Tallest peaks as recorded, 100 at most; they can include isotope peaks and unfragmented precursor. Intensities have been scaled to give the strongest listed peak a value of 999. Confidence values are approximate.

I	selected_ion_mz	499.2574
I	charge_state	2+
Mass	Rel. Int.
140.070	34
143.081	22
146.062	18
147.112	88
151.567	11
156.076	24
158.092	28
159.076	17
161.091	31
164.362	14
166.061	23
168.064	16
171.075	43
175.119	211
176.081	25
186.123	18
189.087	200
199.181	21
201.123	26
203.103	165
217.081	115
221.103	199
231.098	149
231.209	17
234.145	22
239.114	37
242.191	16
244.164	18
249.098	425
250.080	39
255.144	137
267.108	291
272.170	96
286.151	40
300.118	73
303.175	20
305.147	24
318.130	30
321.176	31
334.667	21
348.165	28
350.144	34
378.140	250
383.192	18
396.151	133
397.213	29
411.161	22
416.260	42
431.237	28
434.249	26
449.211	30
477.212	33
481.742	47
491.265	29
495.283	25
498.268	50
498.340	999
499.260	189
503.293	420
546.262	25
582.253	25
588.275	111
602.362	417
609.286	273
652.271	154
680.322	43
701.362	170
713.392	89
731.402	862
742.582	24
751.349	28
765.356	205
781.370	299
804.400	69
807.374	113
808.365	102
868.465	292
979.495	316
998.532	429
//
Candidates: {"EHEVSIQR": "99%"}
Mods: none; Error: +1.4 ppm; Share of listed intensity explained: 39%; Protein's organism: Homo sapiens; Residues the ladder does not order: none
Ion assignments: y1-NH3 = 158.09, y1 = 175.12, SI internal = 201.12, a2 = 239.11, b2-H2O = 249.10, b2 = 267.11, y2-NH3 = 286.15, y2 = 303.18, b3-H2O = 378.14, b3 = 396.15, y3 = 416.26, b4-H2O = 477.21, y4 = 503.29, b5 = 582.25, y5 = 602.36, y6-H2O = 713.39, y6 = 731.40, y7 = 868.47

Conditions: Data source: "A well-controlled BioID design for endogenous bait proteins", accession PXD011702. Sample organism: Homo sapiens. The study develops a BioID proximity-labelling design for endogenous p53 in which a T2A-BirA* module is knocked into the TP53 locus and a base editor converts T2A cleavage into a p53-BirA* fusion, giving isogenic control and bait populations. Endogenous-design samples are compared with forced overexpression of p53-BirA* and parental controls by label-free quantification after doxorubicin treatment, in biological triplicate. Recorded for this sample: strain: HCT116; material: cells; treatment: doxorubicin and biotin; dose: doxorubicin 1 µM; biotin 50 µM; time: 24 h; medium: McCoy's 5A with dialyzed FBS; extract: streptavidin enrichment of biotinylated proteins. The digest was prepared with trypsin. MS/MS acquired on Q Exactive. Fragments with a clear isotope pattern were recalculated as singly charged ions.